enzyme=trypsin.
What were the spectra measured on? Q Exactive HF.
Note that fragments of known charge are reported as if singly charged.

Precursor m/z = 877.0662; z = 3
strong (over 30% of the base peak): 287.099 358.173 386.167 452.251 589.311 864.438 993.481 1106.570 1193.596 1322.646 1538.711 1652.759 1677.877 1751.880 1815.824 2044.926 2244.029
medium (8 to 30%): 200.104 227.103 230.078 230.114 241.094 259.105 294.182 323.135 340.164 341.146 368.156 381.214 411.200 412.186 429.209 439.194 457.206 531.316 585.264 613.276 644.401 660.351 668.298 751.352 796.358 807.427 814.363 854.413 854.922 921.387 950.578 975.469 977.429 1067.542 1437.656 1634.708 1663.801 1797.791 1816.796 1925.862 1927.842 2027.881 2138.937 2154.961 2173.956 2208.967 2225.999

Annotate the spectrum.
* 294.182 = y2+ +FK
* 381.214 = y3+ +S
* 452.251 = y4+ +A
* 589.311 = y5+ +H
* 660.351 = y6+ +A
* 864.438 = y8+ +GF
* 993.481 = y9+ +E
* 1106.570 = y10+ +I
* 1193.596 = y11+ +S
* 1322.646 = y12+ +E
* 1437.656 = y13+ +D
* 1538.711 = y14+ +T
* 1652.759 = y15+ +N
* 1815.824 = y16+ +Y
* 2044.926 = y18+ +TQ
* 2244.029 = y20+ +AQ
* 230.078 = b3+ +N(+0.98)GG
* 287.099 = b4+ +G
* 386.167 = b5+ +V
* 457.206 = b6+ +A
* 585.264 = b7+ +Q
* 814.363 = b9+ +TQ
* 977.429 = b10+ +Y
* 975.469 = y9-H2O+
* 1925.862 = y17-H2O+
* 2154.961 = y19-H2O+
* 2225.999 = y20-H2O+
* 368.156 = b5-H2O+
* 439.194 = b6-H2O+
* 668.298 = b8-H2O+
* 796.358 = b9-H2O+
* 259.105 = a4+
* 358.173 = a5+
* 429.209 = a6+
* 200.104 = internal-AQ
* 230.114 = internal-QT

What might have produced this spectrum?
* N(+0.98)GGGVAQTQYNTDESIEGFAHASFK 95%